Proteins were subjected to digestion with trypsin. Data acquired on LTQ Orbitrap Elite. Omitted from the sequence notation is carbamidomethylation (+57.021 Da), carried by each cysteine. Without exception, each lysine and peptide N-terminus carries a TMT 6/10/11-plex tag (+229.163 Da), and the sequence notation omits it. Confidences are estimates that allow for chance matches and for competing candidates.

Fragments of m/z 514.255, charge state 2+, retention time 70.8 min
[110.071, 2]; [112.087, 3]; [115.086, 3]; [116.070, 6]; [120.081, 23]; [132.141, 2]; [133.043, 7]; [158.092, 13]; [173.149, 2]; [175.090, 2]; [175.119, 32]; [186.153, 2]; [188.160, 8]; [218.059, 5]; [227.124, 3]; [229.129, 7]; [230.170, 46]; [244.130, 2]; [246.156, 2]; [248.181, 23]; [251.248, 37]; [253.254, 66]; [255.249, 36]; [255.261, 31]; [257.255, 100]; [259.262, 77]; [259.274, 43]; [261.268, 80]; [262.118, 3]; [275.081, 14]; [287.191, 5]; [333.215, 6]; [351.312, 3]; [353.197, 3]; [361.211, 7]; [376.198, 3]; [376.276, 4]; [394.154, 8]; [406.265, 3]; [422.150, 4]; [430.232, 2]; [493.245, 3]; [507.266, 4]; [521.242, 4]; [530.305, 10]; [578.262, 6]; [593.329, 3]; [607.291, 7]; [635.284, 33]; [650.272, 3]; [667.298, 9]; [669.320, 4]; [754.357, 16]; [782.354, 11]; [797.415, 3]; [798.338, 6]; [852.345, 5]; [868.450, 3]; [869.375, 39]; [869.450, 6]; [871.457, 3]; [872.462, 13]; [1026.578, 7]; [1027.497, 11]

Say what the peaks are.
| m/z | ion |
|---|---|
| 112.087 | imm. R-NH3 |
| 120.081 | imm. F |
| 133.043 | imm. C(cam) |
| 158.092 | y1-NH3 |
| 175.119 | y1 |
| 229.129 | y2-NH3 |
| 230.170 | intact tag |
| 246.156 | y2 |
| 333.215 | a1 |
| 361.211 | b1 |
| 376.198 | y3-NH3 |
| 493.245 | a2 |
| 507.266 | y5 |
| 521.242 | b2 |
| 578.262 | b3 |
| 607.291 | a4 |
| 635.284 | b4 |
| 650.272 | y6-NH3 |
| 667.298 | y6 |
| 754.357 | a5 |
| 782.354 | b5 |
| 1027.497 | parent |

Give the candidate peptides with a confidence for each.
MCGGFAR
Estimated confidence: high, 99%

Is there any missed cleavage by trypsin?
Missed sites: 0.

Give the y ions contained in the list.
y1, y2, y5 and y6.

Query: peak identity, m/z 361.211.
m/z: 361.211 | Ion: b1 | Description: the first residue (M), charge 1+